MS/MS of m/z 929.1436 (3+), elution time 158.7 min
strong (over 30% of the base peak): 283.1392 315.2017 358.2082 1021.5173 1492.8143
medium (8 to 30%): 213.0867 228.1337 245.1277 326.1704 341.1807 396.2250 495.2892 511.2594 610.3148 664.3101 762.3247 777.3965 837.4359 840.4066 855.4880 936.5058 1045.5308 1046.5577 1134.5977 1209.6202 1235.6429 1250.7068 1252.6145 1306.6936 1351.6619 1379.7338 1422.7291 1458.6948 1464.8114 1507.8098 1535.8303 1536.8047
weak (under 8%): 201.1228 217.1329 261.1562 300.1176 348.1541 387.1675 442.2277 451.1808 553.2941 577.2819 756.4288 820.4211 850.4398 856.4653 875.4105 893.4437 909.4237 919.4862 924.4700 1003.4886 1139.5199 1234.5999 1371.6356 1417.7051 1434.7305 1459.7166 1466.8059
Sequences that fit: {"EKEPDAGLSPDIVQATLPFLSSDDIK": 0.90}
Elemental formula: C123H197N29O44
Calculated mass: 2784.4069 Da
Error: +0.7 ppm
Intensity explained: 39%
Bonds covered: 12 of 25
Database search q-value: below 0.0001
Protein match: SCF-associated factor 1 (SAF1, P38352)
Neutral mass: 2784.409 Da
Interpreted peaks:
300.1176 internal SPD
326.1704 internal PDI
358.2082 internal LPF
511.2594 y9^2
553.2941 internal PDIVQ
577.2819 y5
664.3101 y6
777.3965 y7
840.4066 b8
909.4237 b9-H2O
924.4700 y8
1021.5173 y9
1134.5977 y10
1139.5199 b11
1234.5999 b12-H2O
1235.6429 y11
1252.6145 b12
1306.6936 y12
1351.6619 b13
1417.7051 y13-NH3
1434.7305 y13

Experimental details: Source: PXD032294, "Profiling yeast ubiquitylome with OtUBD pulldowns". The origin of the sample is Saccharomyces cerevisiae. Recorded for this sample: material: whole cell lysate, affinity pulldown eluate; medium: YPD; time: mid-exponential phase. Proteolytic enzyme: trypsin. Analysis was carried out on Q Exactive.